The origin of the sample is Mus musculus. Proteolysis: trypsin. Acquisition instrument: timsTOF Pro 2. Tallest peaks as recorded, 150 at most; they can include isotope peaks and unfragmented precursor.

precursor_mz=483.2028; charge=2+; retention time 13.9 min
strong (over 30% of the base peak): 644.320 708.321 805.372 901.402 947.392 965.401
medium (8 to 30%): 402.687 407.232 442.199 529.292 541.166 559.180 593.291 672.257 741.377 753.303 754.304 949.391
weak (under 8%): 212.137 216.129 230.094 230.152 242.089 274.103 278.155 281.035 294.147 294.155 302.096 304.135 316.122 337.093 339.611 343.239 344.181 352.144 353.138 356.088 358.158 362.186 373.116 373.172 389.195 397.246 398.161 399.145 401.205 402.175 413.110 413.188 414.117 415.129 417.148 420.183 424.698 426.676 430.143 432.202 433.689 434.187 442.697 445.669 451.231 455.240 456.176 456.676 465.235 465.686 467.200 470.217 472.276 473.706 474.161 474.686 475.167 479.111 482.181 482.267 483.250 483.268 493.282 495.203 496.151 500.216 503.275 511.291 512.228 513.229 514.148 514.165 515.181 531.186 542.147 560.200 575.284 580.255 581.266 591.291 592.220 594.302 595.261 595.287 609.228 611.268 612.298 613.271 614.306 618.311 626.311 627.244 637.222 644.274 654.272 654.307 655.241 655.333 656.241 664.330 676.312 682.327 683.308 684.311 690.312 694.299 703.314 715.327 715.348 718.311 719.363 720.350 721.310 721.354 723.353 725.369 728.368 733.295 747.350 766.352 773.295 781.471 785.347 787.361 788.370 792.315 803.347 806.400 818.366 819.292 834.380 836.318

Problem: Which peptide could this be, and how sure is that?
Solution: {"C[Carbamidomethyl]PDGEIM[Oxidation]K": "99%"}

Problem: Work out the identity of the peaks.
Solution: a2 at 230.094, y2 at 294.147, int(DGE) at 302.096, b3 at 373.116, y3 at 407.232, b4 at 430.143, y4-CH4SO at 472.276, prec-NH3++ at 474.686, y5-CH4SO at 529.292, a5 at 531.186, b5-H2O at 541.166, b5 at 559.180, y5-H2O at 575.284, y5 at 593.291, y6-CH4SO at 644.320, b6 at 672.257, y6-H2O at 690.312, y6 at 708.321, y7-CH4SO at 741.377, y7-H2O at 787.361, y7-H2O iso1 at 788.370, y7 at 805.372, b7 at 819.292, prec at 965.401

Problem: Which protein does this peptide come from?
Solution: CCN family member 2 (Ccn2, P29268), residues 306 to 313; it is shared, with other genes numbering 1.